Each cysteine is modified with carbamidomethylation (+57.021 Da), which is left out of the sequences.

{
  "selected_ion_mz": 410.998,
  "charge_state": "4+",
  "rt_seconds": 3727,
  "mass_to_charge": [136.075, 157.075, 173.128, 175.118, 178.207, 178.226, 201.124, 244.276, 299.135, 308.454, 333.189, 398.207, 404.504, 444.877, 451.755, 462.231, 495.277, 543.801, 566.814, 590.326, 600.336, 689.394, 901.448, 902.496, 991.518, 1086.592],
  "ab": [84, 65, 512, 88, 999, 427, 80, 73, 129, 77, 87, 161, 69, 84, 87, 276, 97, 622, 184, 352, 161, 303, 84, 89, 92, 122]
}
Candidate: LSLKLPSNVVKESAR - high
PTMs: none
Calculated monoisotopic mass: 1639.9621 Da
Share of listed intensity explained: 59%
Cleavages seen: 10 of 14
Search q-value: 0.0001
Protein match: PZP alpha-2-macroglobulin like (LOC100430319, A0A1D5QF45)
Organism: Macaca mulatta
Precursor neutral mass: 1639.963 Da
Annotated peaks: {"173.13": "a2", "175.12": "y1", "201.12": "b2", "299.14": "int. PSN", "333.19": "y3", "398.21": "int. PSNV", "451.76": "y8++", "462.23": "y4", "495.28": "y9++", "543.80": "y10++", "590.33": "y5", "600.34": "y11++", "689.39": "y6", "902.50": "y8", "1086.59": "y10"}

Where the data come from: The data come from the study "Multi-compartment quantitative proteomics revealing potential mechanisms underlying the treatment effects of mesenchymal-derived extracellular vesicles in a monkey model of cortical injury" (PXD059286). The specimen is from Macaca mulatta. The sample: material: depleted plasma; health: cortical injury of primary motor cortex; time: 14 days after injury (before second infusion). The proteins underwent trypsin digestion. Fragmentation: HCD; instrument: Orbitrap Fusion Lumos.